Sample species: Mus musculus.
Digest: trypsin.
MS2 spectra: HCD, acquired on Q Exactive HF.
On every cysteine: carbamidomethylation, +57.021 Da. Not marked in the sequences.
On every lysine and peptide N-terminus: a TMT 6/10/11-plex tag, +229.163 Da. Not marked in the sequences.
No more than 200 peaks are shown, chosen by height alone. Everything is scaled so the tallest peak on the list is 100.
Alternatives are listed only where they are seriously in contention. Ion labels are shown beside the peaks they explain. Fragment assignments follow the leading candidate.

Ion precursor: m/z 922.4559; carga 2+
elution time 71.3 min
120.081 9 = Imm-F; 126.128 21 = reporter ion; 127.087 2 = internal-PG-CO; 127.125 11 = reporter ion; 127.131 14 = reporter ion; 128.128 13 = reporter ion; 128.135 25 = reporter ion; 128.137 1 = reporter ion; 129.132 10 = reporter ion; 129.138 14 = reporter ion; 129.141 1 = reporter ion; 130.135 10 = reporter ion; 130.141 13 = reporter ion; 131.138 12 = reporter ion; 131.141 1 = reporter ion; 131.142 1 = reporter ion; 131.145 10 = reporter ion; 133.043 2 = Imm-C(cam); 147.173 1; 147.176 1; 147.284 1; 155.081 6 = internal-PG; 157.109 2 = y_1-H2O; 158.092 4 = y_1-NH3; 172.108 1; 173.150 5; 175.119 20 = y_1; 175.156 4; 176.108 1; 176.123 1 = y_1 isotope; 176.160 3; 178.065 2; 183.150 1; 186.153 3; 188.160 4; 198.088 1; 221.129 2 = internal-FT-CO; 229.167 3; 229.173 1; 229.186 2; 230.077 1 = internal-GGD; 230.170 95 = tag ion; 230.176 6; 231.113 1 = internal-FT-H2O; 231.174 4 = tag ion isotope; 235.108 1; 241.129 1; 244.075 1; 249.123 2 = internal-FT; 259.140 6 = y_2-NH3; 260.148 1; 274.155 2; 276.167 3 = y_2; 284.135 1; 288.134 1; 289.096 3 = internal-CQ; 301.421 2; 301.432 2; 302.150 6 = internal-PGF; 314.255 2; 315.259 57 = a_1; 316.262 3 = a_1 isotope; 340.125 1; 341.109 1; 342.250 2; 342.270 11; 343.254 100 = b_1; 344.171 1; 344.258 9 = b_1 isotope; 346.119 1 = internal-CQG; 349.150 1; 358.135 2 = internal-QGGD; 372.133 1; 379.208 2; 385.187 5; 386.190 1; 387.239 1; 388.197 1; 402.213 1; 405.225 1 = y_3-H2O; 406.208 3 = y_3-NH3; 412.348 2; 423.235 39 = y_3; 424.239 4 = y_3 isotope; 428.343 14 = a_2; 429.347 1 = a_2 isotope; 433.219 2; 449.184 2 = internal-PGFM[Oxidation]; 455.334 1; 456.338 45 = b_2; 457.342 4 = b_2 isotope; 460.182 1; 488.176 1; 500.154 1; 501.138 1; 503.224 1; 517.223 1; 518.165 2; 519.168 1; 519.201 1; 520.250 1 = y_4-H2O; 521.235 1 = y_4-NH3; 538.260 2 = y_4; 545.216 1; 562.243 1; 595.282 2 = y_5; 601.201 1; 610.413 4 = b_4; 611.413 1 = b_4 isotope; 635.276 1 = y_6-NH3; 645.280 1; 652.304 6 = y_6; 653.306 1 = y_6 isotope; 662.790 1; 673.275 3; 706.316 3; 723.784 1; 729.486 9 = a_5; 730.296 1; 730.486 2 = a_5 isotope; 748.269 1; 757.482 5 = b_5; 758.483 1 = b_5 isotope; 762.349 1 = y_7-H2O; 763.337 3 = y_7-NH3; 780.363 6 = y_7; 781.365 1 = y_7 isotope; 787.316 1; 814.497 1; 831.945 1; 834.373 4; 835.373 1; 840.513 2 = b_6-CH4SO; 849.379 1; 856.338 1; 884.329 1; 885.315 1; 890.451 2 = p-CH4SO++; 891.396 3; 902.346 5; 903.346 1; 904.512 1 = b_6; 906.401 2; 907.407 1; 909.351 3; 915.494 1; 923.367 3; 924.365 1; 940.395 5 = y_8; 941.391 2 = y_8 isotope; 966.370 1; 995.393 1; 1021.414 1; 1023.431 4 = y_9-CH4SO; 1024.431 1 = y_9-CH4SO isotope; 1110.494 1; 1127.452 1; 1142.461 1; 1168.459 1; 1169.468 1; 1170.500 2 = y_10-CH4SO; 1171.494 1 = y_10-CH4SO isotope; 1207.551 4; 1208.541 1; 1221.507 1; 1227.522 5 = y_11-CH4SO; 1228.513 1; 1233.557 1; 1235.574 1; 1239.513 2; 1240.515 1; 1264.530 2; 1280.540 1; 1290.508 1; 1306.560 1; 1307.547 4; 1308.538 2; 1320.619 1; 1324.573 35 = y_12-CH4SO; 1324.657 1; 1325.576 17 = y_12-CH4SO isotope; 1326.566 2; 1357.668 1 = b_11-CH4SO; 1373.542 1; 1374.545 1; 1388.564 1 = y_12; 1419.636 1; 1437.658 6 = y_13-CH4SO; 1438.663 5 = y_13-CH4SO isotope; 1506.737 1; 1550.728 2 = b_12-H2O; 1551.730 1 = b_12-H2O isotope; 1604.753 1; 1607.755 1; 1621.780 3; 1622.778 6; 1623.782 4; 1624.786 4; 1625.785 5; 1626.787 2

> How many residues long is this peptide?
The peptide has 14 residues.

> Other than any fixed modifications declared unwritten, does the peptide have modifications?
Reportable modification: yes; oxidation on M6.

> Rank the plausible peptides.
IIPGFM[Oxidation]CQGGDFTR - firm, 99%

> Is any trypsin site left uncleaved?
None.

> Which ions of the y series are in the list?
y1, y2, y3, y4, y5, y6, y7, y8 and y12.

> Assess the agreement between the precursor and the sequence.
Taking 922.4553 as the calculated m/z, the error equals +0.7 ppm.